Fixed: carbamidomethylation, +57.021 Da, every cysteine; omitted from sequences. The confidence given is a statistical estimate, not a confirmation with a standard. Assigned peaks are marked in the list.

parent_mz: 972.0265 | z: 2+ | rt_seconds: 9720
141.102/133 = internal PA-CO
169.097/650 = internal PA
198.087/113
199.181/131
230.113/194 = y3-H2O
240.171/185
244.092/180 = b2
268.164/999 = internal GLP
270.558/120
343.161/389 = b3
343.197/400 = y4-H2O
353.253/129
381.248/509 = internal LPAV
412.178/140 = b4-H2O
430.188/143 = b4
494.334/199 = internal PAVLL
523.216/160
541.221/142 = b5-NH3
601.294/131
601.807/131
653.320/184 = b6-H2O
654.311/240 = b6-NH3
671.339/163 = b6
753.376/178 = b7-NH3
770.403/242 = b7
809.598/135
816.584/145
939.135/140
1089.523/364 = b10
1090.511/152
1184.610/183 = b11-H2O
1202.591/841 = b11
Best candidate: QDVSQLVFDGLPAVLLGTA (strong)
Mods: none; Molecular formula: C88H143N21O28; Monoisotopic mass: 1942.0411 Da; Intensity explained: 79%; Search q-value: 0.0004; Source protein: Beta-adaptin appendage C-terminal subdomain domain-containing protein (CHLRE_11g478156v5, A0A2K3D8H2); Observed mass: 1942.038 Da

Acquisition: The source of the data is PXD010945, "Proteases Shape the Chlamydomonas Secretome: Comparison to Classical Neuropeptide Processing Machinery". The sample derives from Chlamydomonas reinhardtii. Soluble mating secretome separated by SDS-PAGE, gel slices in-gel digested with trypsin; nanoUPLC C18 reversed-phase, 3-35% acetonitrile gradient, Orbitrap Fusion DDA; Mascot search. The sample: material: soluble secretome of mating gametes; extract: SDS-PAGE gel slice, tryptic digest. Digestion protease: trypsin. Acquisition instrument: Orbitrap Fusion.